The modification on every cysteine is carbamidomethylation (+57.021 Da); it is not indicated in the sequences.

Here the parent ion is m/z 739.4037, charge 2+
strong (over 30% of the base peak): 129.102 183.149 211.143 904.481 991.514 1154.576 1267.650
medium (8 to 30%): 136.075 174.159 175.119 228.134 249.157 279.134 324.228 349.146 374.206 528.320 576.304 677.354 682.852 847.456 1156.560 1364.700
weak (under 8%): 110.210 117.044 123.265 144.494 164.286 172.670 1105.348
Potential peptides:
#1 IPLYSGGLTSSQVR, 50%
#2 IPIYSGGLTSSQVR, 50%
Mass alone cannot separate the I and L versions.
Precursor neutral mass: 1476.793 Da
Ion assignments (best match): immonium Y = 136.08, y1 = 175.12, a2 = 183.15, b2 = 211.14, int(QV) = 228.13, b3 = 324.23, int(PLY) = 374.21, y5 = 576.30, y6 = 677.35, y13²⁺ = 682.85, y8 = 847.46, y9 = 904.48, y10 = 991.51, y11 = 1154.58, y12 = 1267.65, y13 = 1364.70

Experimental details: Cleavage enzyme: trypsin. Which instrument? Q Exactive.